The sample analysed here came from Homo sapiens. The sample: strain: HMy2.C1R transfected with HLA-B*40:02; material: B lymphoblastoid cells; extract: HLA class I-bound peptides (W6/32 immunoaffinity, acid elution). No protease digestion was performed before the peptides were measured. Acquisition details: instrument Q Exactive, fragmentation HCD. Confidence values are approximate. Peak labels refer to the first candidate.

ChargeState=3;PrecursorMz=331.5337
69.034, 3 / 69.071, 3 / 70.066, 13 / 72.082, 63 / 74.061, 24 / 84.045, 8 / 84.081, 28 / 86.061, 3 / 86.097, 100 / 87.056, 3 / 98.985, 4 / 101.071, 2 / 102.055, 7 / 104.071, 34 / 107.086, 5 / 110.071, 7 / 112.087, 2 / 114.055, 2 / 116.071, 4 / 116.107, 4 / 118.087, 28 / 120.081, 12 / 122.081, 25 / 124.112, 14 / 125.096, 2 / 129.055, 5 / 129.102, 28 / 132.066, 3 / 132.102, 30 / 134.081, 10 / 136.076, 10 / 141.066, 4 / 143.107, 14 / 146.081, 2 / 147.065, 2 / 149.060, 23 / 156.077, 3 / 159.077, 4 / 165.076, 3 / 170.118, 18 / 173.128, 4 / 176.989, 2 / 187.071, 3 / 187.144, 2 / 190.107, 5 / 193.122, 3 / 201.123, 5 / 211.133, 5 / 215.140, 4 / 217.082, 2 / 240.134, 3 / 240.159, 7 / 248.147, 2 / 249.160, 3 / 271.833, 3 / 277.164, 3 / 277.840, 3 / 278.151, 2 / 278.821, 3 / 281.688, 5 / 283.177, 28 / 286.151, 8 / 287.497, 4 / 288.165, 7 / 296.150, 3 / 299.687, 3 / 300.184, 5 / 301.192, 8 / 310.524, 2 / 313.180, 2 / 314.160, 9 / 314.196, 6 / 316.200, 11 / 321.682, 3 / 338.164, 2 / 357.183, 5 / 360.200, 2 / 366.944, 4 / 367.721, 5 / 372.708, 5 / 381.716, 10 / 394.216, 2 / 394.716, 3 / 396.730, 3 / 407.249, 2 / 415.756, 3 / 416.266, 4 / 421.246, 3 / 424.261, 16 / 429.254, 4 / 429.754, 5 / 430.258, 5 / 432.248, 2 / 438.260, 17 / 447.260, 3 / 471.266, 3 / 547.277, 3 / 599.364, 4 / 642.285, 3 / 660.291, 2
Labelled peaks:
72.08  Imm-V
84.05  Imm-E-H2O
84.08  Imm-K-NH3
86.10  Imm-L/I
102.06  Imm-E
112.09  Imm-R-NH3
118.09  y1
136.08  Imm-Y
286.15  b2
300.18  b5++
372.71  b6-H2O++
381.72  b6++
429.25  b7-H2O++
438.26  b7++
471.27  b4
599.36  b5
Possible sequences:
1. REGKKYIV | secure
Modifications: none | Chemical formula: C45H77N13O12 | Monoisotopic mass: 991.5815 Da | Share of listed intensity explained: 35% | Bonds covered: 5 of 7 | From protein: Pseudouridylate synthase 7 homolog (PUS7, Q96PZ0) | Protein's organism: Homo sapiens | Neutral mass: 991.579 Da | Order taken from the database: R1-E2, G3-K4